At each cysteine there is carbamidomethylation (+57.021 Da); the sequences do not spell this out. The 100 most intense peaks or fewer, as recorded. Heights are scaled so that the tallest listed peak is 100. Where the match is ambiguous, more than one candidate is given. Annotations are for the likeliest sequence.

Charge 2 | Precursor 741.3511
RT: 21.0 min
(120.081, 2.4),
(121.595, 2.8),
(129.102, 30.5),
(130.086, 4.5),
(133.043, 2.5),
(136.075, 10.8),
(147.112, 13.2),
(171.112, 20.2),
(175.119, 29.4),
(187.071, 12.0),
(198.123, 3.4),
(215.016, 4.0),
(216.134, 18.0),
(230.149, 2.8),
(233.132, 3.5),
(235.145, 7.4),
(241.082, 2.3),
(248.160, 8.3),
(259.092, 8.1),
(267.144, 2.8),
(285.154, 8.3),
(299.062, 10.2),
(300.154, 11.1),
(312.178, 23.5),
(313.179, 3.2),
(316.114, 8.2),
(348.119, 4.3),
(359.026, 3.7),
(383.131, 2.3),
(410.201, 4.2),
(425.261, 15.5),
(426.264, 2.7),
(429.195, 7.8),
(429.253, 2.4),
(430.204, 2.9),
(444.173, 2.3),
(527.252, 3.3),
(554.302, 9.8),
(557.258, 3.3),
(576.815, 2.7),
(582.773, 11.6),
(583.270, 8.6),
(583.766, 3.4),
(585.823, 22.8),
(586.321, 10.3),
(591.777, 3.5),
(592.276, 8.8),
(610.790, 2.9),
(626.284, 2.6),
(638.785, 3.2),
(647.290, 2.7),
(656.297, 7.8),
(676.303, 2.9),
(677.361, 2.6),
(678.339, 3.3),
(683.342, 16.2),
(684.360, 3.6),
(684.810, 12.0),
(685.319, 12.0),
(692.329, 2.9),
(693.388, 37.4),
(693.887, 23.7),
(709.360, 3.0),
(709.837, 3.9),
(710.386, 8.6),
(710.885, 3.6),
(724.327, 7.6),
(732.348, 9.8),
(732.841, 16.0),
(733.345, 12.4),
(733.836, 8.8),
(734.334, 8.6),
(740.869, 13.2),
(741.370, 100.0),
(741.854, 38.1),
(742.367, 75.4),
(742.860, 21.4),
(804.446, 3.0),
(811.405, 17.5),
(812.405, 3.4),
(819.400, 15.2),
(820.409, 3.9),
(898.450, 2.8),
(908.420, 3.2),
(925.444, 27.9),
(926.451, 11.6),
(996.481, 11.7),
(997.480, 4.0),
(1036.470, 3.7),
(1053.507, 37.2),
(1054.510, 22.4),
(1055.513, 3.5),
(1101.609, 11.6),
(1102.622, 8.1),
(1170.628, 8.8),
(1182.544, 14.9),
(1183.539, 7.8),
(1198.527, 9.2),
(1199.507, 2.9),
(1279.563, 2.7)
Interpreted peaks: 175.119 y1, 312.178 y2, 425.261 y3, 554.302 y4, 683.342 y5, 811.405 y6, 925.444 y7, 996.481 y8, 1053.507 y9, 527.252 y9 2+, 1182.544 y10, 591.777 y10 2+, 656.297 y11 2+, 684.810 y12 2+, 171.112 b2, 300.154 b3, 429.195 b4, 557.258 b6, 908.420 y7-NH3, 1036.470 y9-NH3, 582.773 y10-H2O 2+, 647.290 y11-H2O 2+, 676.303 y12-NH3 2+, 732.348 precursor-H2O 2+, 732.841 precursor-NH3 2+, 187.071 GE internal, 241.082 EE-H2O internal, 259.092 EE internal, 316.114 GEE internal, 313.179 y2 iso1, 426.264 y3 iso1, 583.270 y10-H2O 2+ iso1, 583.766 y10-H2O 2+ iso2, 733.345 precursor-NH3 2+ iso1, 812.405 y6 iso1, 926.451 y7 iso1, 997.480 y8 iso1, 1054.510 y9 iso1, 1055.513 y9 iso2, 1183.539 y10 iso1
Best candidate: LGEEGANQEEIHR
Reliability: 0.99
Mods: none
Measured neutral mass: 1480.688 Da
Order not shown by the fragments: none

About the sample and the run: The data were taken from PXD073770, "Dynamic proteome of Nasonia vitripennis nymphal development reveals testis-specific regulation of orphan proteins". This one is from Nasonia vitripennis. Cleavage enzyme: trypsin. Source instrument: Q Exactive HF.